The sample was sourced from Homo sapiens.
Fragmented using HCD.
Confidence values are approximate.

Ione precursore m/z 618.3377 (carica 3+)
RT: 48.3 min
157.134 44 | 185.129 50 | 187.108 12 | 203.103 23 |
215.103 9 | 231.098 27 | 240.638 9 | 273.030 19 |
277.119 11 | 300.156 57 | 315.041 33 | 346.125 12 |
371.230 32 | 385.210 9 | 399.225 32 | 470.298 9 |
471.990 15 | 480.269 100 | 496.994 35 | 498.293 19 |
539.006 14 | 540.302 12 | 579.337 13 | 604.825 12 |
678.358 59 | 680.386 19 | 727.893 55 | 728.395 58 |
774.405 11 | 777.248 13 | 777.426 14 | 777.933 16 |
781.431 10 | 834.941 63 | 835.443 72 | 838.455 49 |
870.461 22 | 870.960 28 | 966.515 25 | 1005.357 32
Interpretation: LADVVFEIQGTTVPAHR, very strong
Mods: none
Precursor error: +3.8 ppm
Intensity explained: 83%
Bond coverage: 13 of 16
From protein: Rho-related BTB domain-containing protein 3 (RHOBTB3, O94955)
Organism: Homo sapiens
Neutral mass: 1851.991 Da
Order taken from the database: P14-R17
Peak identities:
a2	157.134
b2	185.129
int. DV-CO	187.108
int. TT	203.103
int. DV	215.103
y4++	240.638
int. FE	277.119
b3	300.156
a4	371.230
int. ADVV	385.210
b4	399.225
a5	470.298
y4	480.269
b5	498.293
y10++	540.302
y5	579.337
y11++	604.825
y12++	678.358
y6	680.386
y13++	727.893
y13++ 13C	728.395
b7	774.405
y14++	777.426
y14++ 13C	777.933
y7	781.431
y15++	834.941
y15++ 13C	835.443
y8	838.455
y16++	870.461
y16++ 13C	870.960
y9	966.515